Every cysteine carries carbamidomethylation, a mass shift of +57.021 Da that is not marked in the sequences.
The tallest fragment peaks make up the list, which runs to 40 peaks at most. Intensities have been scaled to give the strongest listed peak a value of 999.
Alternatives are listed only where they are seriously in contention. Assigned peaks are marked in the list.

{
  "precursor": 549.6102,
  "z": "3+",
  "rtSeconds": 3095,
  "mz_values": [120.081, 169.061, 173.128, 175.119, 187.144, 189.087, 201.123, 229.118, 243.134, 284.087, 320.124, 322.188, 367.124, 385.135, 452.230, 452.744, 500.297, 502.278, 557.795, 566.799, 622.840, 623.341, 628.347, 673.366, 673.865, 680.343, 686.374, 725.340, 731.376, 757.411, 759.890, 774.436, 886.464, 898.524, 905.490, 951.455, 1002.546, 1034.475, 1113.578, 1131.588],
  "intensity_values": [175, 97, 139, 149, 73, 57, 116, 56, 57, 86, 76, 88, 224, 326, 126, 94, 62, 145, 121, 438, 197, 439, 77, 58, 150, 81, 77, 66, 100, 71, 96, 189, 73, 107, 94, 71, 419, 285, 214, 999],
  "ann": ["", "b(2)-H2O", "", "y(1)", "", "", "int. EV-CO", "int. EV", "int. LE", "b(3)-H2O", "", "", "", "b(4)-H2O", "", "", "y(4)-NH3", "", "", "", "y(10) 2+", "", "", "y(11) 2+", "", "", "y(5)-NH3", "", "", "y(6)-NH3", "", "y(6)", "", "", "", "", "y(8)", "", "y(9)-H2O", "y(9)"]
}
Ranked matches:
1) EGDTLEVEAWVSRR, 0.90
Mass error: +1.7 ppm
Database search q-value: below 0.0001
Source protein: Thioesterase domain-containing protein (SMACR_03916, A0A8S8ZW03)
Protein positions: 194-207
Organism: Sordaria macrospora
Order taken from the database: E1-D3, V7-E8, A9-R13

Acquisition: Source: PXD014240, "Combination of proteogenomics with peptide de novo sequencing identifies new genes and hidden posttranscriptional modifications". Biological source: Sordaria macrospora. Sample details: strain: R19027 (wild type); genotype: wild type; genome: PRJNA391581; material: mycelium; time: 7 days; medium: BMM liquid medium; method: trypsin digestion, pH 8. Digestion protease: trypsin.